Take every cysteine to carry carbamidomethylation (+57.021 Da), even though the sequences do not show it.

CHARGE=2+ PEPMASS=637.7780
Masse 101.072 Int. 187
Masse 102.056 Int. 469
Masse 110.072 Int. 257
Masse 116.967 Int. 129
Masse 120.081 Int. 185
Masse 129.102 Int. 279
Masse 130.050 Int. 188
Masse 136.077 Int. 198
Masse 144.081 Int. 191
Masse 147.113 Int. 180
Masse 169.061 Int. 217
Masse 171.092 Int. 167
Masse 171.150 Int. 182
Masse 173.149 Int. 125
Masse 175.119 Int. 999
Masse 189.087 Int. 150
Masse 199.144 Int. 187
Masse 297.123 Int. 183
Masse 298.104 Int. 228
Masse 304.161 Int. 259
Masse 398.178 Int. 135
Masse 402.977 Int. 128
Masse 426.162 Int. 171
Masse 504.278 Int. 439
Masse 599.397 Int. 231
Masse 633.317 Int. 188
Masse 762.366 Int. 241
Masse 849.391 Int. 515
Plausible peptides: {"[Gln->pyro-Glu]-QGEQSEESLER": "99%"}
Mods: cyclisation to pyroglutamate on the N-terminus
Chemical formula: C50H79N15O24
Monoisotopic mass: 1273.5422 Da
Precursor error: -0.6 ppm
Matched intensity: 56%
Backbone bonds with an ion: 8 of 10
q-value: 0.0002
From protein: CRAL-TRIO domain-containing protein (SMACR_05913, A0A8S8ZZF9)
Residues: 403-413
Neutral mass: 1273.541 Da
Peaks accounted for:
175.12	y1
849.39	y7
102.06	immonium E
504.28	y4
304.16	y2
762.37	y6
298.10	b3
169.06	b2
633.32	y5
101.07	immonium Q
426.16	b4

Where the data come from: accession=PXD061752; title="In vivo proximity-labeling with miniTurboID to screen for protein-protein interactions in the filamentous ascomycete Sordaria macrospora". Taxonomy: Sordaria macrospora. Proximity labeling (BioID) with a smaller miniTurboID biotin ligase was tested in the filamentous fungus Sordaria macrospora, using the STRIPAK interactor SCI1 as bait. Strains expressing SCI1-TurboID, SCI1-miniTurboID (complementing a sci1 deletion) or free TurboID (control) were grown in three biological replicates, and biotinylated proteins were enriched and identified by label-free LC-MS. Experimental condition: material: mycelium, biotin affinity-enriched proteins; medium: Biomalt maize medium. Proteolytic enzyme: trypsin. Instrument used: Q Exactive HF. Fragment peaks have been charge-reduced to 1+ wherever their charge could be determined.